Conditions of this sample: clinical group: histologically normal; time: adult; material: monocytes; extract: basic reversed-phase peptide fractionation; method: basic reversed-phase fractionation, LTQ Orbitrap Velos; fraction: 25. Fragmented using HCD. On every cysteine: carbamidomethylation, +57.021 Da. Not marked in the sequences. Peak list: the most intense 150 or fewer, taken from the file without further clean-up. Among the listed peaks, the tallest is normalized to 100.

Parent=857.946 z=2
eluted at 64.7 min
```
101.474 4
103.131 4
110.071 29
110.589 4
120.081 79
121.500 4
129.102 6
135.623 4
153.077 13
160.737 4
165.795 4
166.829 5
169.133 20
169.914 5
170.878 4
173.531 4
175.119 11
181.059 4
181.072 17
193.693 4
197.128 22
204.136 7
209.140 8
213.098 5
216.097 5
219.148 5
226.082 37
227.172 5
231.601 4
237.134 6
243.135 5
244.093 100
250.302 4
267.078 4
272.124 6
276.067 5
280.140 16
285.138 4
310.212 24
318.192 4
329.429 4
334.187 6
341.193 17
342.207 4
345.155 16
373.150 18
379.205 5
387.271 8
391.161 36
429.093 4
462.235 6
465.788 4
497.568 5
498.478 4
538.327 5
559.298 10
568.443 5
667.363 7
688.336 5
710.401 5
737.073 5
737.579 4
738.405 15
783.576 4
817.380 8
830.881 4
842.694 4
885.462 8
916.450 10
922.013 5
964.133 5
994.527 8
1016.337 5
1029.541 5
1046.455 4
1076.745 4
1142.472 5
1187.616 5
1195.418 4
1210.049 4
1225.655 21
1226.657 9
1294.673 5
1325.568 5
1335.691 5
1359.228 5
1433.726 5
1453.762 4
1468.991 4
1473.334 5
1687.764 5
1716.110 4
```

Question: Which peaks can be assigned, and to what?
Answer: 110.071 (H immonium), 120.081 (F immonium), 129.102 (y1-18), 169.133 (VP-28 internal), 197.128 (VP internal), 204.136 (y2), 216.097 (a2), 226.082 (b2-18), 244.093 (b2), 310.212 (PVL internal), 341.193 (y3), 373.150 (b3-18), 391.161 (b3), 559.298 (y5), 667.363 (PVLVEE internal), 688.336 (y6), 817.380 (y7), 916.450 (y8), 1029.541 (y9), 1225.655 (y11), 1226.657 (y11 M+1)

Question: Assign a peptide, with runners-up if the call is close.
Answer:
  ENFVPVLVEEAFHGK | confident

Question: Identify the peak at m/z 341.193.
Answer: You are looking at y3 at m/z 341.193, which corresponds to the last 3 residues (HGK), charge 1+.

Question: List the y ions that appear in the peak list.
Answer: y2, y3, y5, y6, y7, y8, y9 and y11.